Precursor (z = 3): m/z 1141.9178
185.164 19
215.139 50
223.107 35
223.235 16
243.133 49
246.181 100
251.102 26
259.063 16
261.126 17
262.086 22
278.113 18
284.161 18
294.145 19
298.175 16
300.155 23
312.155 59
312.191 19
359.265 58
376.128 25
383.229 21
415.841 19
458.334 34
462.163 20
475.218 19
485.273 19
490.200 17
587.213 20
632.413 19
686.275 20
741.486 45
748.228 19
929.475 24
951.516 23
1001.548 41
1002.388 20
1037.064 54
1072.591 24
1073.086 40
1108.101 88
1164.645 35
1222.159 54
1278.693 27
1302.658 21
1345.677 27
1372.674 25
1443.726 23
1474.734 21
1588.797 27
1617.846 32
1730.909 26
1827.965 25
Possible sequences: {"ELSYNNM(+15.99)LDIAAATGIIEEFRGEEPSVVIVK": "strong, 90%"}
Modifications: oxidation on M7; Precursor error: +1.1 ppm; Bonds covered: 13 of 30; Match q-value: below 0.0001; Taxon: Chlorobaculum tepidum; Neutral mass: 3422.732 Da; Order taken from the database: E1-L2, S3-M7, T14-I17, E18-E24, P25-V27, V30-K31
Fragment annotation:
246.181 y2
1108.101 y21++
312.155 b3-H2O
359.265 y3
1037.064 y19++
1222.159 y23++
215.139 a2
243.133 b2
741.486 y7
1001.548 y18++
1073.086 y20++ iso1
1164.645 y22++
223.107 int SY-CO
458.334 y4
1617.846 y14
1278.693 y24++
251.102 int SY
376.128 int NNM(+15.99)
1072.591 y20++
300.155 int DIA
262.086 int NM(+15.99)
383.229 int PSVV
475.218 b4-H2O
284.161 int PSV
278.113 int YN
261.126 int M(+15.99)L
490.200 int NM(+15.99)LD

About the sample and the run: Material from Chlorobaculum tepidum TLS was analysed. Experimental condition: material: whole cell lysate; time: 20 hours post incubation. The proteins were cleaved with trypsin. Spectra were acquired by HCD fragmentation.